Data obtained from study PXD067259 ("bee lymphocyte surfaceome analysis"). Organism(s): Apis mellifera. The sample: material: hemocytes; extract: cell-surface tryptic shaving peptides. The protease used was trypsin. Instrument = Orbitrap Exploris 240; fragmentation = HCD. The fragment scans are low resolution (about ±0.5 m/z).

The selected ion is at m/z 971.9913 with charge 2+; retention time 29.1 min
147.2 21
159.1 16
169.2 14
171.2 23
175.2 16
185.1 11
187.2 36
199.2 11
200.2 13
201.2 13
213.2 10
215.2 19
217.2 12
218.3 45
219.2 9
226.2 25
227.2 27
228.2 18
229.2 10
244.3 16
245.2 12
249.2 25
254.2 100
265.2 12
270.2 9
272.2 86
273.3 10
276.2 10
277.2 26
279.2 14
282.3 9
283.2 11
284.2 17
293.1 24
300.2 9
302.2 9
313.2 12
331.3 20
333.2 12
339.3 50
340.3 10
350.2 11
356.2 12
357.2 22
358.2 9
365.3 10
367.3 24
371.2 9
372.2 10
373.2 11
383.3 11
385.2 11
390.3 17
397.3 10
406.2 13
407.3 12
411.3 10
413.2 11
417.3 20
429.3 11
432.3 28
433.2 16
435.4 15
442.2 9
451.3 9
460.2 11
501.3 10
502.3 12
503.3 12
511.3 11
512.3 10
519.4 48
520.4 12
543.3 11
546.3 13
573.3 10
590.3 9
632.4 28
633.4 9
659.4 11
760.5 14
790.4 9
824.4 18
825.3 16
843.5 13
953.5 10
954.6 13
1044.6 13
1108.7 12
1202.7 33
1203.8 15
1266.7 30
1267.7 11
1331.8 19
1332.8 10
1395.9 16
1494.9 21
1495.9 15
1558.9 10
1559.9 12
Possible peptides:
1. IGTIYEGTSNM[Oxidation]QLSTIAK - 99%
PTMs: oxidation on M11
Molecular formula: C83H139N21O30S
Theoretical neutral mass: 1941.9717 Da
Precursor error: -1.9 ppm
Share of listed intensity explained: 37%
Bond coverage: 14 of 17
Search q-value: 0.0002
Neutral mass: 1941.968 Da
Stretches of unproven order: I1-G2, G7-T8, N10-M11
Identified fragments: y1 at 147.2 | b2 at 171.2 | y2-18 at 200.2 | y2-17 at 201.2 | y2 at 218.3 | a3 at 244.3 | b3-18 at 254.2 | b3 at 272.2 | y3 at 331.3 | a4 at 357.2 | b4-18 at 367.3 | b4 at 385.2 | y4 at 432.3 | y5-17 or y9-18^2 at 502.3 | y9^2 at 511.3 | y5 at 519.4 | y6 at 632.4 | y6+i at 633.4 | b6-18 at 659.4 | y7 at 760.5 | y10 at 1108.7 | y12 at 1266.7 | y12+i at 1267.7 | y13 at 1395.9 | y14 at 1558.9